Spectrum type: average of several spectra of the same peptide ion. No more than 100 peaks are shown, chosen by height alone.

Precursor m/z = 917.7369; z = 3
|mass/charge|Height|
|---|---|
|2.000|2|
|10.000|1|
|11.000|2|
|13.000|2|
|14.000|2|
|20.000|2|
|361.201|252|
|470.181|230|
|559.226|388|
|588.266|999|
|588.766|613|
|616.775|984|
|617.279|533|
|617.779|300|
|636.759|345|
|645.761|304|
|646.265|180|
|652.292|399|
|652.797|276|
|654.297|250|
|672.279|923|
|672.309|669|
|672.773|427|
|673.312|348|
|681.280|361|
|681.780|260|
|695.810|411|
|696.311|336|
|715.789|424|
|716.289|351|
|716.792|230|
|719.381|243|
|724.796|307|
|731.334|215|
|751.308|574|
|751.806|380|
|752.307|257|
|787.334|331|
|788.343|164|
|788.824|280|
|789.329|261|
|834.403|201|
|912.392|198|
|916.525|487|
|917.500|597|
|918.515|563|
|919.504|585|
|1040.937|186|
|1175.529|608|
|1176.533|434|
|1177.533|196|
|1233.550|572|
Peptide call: ETQEALDGSEETASAGPDEDTSAVDVK 90%
Monoisotopic mass: 2750.1890 Da; Bond coverage: 11 of 26; Stretches of unproven order: E1-A5, G8-T12, P17-E19, T21-V24, D25-K27
Peak labels: y(3) (361.201) | y(7) (719.381) | y(8) (834.403) | y(11) (1175.529) | y(11)^2 (588.266) | y(12)^2 (616.775) | y(13)^2 (652.292) | y(14)^2 (695.810) | y(15)^2 (731.334) | b(5) (559.226) | b(6) (672.309) | b(7) (787.334) | b(4)-H2O (470.181) | b(6)-H2O (654.297) | y(11)^2 iso1 (588.766) | y(12)^2 iso1 (617.279) | y(12)^2 iso2 (617.779) | y(13)^2 iso1 (652.797) | b(6) iso1 (673.312) | y(14)^2 iso1 (696.311) | b(7) iso1 (788.343) | y(11) iso1 (1176.533) | y(11) iso2 (1177.533)

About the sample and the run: Organism(s): Zea mays. Peptides were fragmented with CID.